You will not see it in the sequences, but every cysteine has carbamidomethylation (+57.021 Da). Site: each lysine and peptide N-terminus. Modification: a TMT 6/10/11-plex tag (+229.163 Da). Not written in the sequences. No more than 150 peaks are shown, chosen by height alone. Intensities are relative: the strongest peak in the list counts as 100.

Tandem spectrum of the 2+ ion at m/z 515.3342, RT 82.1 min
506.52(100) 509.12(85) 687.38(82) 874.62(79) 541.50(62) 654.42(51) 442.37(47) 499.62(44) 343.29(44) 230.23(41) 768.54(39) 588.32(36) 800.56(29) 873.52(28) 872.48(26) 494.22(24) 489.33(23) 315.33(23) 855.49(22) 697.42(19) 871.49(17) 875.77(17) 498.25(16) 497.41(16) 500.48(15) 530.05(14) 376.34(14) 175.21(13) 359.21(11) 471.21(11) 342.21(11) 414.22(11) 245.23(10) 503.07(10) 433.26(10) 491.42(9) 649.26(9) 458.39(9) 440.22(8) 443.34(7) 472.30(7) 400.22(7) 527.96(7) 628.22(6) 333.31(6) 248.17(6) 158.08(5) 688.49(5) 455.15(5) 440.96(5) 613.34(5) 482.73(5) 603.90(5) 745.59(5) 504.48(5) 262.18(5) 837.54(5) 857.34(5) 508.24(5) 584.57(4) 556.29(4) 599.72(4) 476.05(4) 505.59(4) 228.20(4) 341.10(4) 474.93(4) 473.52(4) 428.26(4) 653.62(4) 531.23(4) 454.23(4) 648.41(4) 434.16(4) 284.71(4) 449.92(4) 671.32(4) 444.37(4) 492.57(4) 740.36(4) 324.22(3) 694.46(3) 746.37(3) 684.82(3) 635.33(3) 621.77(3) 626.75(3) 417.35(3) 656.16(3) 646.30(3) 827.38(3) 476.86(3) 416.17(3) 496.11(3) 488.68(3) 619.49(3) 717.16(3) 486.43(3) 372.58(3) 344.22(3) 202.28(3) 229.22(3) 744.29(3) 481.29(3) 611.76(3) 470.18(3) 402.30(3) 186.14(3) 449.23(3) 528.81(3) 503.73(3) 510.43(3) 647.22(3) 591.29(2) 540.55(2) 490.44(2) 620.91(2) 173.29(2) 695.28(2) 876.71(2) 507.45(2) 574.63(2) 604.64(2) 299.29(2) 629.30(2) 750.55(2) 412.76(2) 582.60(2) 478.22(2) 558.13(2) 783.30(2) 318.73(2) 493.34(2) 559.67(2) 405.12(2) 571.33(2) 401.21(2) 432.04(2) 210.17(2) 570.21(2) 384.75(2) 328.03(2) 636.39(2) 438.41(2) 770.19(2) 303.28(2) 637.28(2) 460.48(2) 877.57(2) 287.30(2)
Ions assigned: 175.21 (y1+) | 262.18 (y2+) | 376.34 (y3+) | 489.33 (y4+) | 588.32 (y5+) | 687.38 (y6+) | 343.29 (b1+) | 442.37 (b2+) | 541.50 (b3+) | 654.42 (b4+) | 768.54 (b5+) | 855.49 (b6+) | 359.21 (y3-NH3+) | 750.55 (b5-H2O+) | 837.54 (b6-H2O+) | 315.33 (a1+) | 414.22 (a2+) | 245.23 (y4++ or y2-NH3+) | 506.52 (p-H2O++) | 443.34 (b2+ iso1) | 490.44 (y4+ iso1) | 688.49 (y6+ iso1)
Suggested sequence: LVVLNSR
Estimated confidence: high
Alternatives: n/a
Modifications: only the fixed ones
Mass error: -0.7 ppm
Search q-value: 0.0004
From protein: N-acetyl-D-glucosamine kinase (PAPYR_4135, A0ABQ8UMP5)
Position in protein: 61-67
Protein's organism: Paratrimastix pyriformis
Measured neutral mass: 1028.654 Da
Order not shown by the fragments: none

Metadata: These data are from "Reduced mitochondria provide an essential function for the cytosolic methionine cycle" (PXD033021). This one is from Paratrimastix pyriformis. Conditions of this sample: material: cells; tmt channels: differential centrifugation subcellular fractions (LOPIT). The digesting enzyme was trypsin. Recorded with CID fragmentation (instrument: Orbitrap Fusion). Fragment m/z values are accurate only to about 0.5.